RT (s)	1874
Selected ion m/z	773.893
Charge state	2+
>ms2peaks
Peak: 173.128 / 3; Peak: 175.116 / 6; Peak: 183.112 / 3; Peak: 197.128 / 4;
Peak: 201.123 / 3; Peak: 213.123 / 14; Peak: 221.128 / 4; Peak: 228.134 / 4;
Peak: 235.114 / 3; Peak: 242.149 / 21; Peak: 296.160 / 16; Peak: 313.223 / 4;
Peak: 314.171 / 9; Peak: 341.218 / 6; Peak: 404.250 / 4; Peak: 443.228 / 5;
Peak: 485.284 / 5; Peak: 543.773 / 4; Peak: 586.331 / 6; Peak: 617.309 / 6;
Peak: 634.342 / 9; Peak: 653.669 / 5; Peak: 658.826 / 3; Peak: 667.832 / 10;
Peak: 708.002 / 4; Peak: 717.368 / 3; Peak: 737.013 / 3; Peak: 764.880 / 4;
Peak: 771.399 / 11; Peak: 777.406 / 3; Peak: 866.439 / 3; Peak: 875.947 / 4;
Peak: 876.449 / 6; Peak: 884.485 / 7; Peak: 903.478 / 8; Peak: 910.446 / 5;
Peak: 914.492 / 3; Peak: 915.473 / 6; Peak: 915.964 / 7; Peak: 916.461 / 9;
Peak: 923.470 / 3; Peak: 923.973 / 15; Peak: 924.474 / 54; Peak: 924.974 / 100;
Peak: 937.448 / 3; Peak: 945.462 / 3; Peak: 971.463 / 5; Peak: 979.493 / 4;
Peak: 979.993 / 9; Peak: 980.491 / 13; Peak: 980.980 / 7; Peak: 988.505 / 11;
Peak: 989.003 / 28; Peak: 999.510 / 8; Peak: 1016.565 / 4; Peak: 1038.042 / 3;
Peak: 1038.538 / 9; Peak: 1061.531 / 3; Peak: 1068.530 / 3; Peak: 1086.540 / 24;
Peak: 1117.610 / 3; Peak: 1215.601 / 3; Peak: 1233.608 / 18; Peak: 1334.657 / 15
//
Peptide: (ac)-AVTFSDLHTESGLK
Confidence in the match: very strong, 99%
Modifications: acetylation on the N-terminus; Chemical formula: C68H107N17O24; Share of listed intensity explained: 30%; Measured neutral mass: 1545.771 Da; Stretches of unproven order: T9-E10, S11-K14
Peak labels: 213.123 -> b2, 296.160 -> b3-H2O, 314.171 -> b3, 404.250 -> y4, 443.228 -> b4-H2O, 543.773 -> y10(2+), 617.309 -> y11(2+), 634.342 -> y6, 658.826 -> y12-H2O(2+), 667.832 -> y12(2+), 717.368 -> y13(2+), 764.880 -> parent-H2O(2+), 771.399 -> y7, 884.485 -> y8, 999.510 -> y9, 1068.530 -> y10-H2O, 1086.540 -> y10, 1215.601 -> y11-H2O, 1233.608 -> y11, 1334.657 -> y12

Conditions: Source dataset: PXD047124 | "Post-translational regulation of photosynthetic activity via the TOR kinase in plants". Organism of origin: Nicotiana benthamiana. Sample details: material: leaf; treatment: vehicle (DMSO). The enzyme used for digestion was trypsin. Instrument: Q Exactive, HCD.